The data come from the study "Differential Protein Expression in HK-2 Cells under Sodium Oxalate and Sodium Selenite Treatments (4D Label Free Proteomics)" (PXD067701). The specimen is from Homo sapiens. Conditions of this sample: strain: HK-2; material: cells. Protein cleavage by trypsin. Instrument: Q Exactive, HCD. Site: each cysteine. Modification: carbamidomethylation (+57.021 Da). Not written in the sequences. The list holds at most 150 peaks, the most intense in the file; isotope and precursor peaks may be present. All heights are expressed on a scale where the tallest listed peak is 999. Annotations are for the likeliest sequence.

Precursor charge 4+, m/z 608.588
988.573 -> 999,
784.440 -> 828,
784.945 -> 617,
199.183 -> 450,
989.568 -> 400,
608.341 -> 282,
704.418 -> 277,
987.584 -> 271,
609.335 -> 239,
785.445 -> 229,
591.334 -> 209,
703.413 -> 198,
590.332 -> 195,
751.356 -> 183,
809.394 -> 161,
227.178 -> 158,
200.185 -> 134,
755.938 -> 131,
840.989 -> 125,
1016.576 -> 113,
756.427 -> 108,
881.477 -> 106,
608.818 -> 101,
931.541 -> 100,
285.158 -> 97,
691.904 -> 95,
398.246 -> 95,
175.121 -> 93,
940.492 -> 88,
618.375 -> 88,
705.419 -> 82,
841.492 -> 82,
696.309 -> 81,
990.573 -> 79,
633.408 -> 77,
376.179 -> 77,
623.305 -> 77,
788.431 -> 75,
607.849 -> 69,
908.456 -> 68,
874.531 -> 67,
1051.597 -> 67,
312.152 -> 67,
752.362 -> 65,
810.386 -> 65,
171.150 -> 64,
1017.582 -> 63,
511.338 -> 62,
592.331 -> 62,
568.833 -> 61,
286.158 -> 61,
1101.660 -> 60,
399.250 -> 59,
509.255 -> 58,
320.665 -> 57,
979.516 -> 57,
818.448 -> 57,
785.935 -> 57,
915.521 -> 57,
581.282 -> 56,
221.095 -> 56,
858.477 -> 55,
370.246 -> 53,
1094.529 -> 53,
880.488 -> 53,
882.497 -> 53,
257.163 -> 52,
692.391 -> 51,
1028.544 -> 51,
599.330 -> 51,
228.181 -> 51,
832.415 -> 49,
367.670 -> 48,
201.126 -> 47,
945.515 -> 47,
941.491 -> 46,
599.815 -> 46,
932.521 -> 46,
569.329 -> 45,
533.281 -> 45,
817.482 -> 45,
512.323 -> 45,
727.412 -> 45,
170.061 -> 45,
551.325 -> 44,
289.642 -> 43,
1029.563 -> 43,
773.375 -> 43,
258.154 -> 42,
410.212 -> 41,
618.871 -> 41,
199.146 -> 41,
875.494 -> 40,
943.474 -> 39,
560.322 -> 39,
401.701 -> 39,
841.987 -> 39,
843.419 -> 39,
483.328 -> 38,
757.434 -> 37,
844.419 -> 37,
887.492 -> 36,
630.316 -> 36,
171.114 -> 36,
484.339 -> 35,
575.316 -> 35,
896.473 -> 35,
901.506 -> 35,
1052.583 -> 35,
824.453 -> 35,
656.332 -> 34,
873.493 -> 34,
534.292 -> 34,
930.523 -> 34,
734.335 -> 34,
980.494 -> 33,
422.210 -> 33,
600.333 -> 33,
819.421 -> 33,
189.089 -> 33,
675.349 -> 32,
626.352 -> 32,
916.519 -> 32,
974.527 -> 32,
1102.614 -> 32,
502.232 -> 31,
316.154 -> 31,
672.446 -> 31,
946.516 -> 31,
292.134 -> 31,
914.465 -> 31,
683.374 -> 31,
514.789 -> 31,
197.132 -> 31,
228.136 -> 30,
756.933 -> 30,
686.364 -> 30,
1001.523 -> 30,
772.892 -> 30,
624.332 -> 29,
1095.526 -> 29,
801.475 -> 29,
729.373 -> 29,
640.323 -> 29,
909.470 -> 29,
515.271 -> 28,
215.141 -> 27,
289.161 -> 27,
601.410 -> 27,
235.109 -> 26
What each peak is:
175.121  y1+
568.833  y10++
618.375  y11++
691.904  y12++
727.412  y13++
755.938  y14++
784.440  y15++
840.989  y16++
509.255  b6+
623.305  b7+
312.152  b7++
751.356  b8+
376.179  b8++
257.163  y2-NH3+
560.322  y10-NH3++
734.335  b8-NH3+
367.670  b8-NH3++
908.456  b19-NH3++
228.136  int(GGL)
285.158  int(GLN)
569.329  y10++ iso1
618.871  y11++ iso1
752.362  b8+ iso1
784.945  y15++ iso1
785.445  y15++ iso2
841.492  y16++ iso1
841.987  y16++ iso2
Candidate: SGHGGLNQLGGAFVNGRPLPEVVR (90%)
Modified residues: none | Formula: C106H171N35O31 | Bond coverage: 10 of 23 | From protein: Paired box protein Pax-8 (PAX8, Q06710) | Position in protein: 8-31 | Species: Homo sapiens | Measured neutral mass: 2430.323 Da | Stretches of unproven order: S1-L6, N15-V23